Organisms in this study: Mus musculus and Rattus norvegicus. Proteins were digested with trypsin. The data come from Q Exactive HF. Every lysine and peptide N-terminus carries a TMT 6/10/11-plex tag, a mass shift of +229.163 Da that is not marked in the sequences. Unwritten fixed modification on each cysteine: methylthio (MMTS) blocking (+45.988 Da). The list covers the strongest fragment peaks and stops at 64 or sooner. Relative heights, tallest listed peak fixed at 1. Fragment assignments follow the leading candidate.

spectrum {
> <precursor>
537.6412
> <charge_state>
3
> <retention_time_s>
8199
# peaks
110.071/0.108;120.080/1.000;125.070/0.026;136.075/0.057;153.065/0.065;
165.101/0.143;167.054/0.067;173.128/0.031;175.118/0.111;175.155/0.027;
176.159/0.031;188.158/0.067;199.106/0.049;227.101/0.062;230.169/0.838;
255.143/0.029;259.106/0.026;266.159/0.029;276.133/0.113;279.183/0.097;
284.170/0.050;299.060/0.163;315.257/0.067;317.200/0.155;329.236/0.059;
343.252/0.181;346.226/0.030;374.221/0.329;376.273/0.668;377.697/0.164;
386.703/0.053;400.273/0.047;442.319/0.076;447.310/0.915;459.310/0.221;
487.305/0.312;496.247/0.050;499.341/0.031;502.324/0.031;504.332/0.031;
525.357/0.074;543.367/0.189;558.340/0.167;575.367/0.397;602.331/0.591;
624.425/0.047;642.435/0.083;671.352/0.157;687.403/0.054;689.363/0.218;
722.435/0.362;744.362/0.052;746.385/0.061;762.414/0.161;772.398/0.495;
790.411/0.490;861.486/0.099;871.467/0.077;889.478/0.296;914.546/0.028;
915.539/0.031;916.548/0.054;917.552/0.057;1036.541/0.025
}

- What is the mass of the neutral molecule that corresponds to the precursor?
  In daltons, 1609.902, from (m/z − 1.00728) × 3.

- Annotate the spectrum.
  120.080 imm. F | 447.310 y2+ | 230.169 intact tag | 376.273 y1+ | 602.331 b4+ | 772.398 b6-H2O+ | 790.411 b6+ | 575.367 y3+ | 722.435 y4+ | 374.221 b2+ | 487.305 b3+ | 889.478 b7+ | 459.310 a3+ | 689.363 b5+ | 558.340 y3-NH3+ | 762.414 a6+ | 671.352 b5-H2O+ | 317.200 b1+ | 276.133 internal-FQ | 861.486 a7+ | 871.467 b7-H2O+ | 346.226 a2+ | 1036.541 b8+

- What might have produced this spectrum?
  {"SGIDSTVFQAK": "99%"}

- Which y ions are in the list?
  y1, y2, y3 and y4.

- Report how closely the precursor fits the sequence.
  m/z calculated: 537.6433. Resulting error: -3.9 ppm.